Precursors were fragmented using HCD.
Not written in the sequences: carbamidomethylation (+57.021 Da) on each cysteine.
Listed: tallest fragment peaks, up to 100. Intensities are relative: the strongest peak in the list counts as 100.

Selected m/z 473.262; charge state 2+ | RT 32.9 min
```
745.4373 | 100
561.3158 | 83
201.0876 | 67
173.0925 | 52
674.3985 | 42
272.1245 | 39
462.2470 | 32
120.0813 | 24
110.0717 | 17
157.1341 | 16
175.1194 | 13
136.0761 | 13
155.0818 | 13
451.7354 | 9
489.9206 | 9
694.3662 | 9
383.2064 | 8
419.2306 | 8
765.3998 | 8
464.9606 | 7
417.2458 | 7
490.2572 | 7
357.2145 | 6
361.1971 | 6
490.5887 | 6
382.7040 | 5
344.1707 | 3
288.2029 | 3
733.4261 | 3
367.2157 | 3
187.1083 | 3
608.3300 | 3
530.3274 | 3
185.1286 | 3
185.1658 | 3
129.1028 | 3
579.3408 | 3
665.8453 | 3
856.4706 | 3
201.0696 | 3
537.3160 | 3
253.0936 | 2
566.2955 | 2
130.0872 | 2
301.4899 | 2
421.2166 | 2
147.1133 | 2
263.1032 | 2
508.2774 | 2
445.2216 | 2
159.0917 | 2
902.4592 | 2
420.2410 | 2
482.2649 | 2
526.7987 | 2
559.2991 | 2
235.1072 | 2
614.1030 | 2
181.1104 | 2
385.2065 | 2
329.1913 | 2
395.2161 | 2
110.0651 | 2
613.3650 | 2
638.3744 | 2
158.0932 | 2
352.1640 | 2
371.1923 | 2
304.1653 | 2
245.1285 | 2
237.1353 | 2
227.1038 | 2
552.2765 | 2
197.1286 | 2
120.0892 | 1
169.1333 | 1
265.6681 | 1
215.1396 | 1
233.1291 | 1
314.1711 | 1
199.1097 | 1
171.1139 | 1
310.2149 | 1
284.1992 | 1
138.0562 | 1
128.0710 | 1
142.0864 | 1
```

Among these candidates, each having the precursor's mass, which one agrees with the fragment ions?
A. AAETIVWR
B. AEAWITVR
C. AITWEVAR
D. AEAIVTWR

Final answer: D, AEAIVTWR. Number of matched b and y ions: 4 for A, 5 for B, 2 for C and 9 for D.

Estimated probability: 99%
Annotated peaks: [(175.12, "y1+"), (361.20, "y2+"), (462.25, "y3+"), (561.32, "y4+"), (674.40, "y5+"), (745.44, "y6+"), (201.09, "b2+"), (272.12, "b3+"), (385.21, "b4+"), (158.09, "y1-NH3+"), (344.17, "y2-NH3+"), (445.22, "y3-NH3+"), (329.19, "y5-NH3++"), (856.47, "y7-H2O+"), (173.09, "a2+"), (357.21, "a4+"), (157.13, "int(AI-CO)"), (185.13, "int(AI)"), (284.20, "int(AIV)"), (314.17, "int(EAI)"), (159.09, "W immonium")]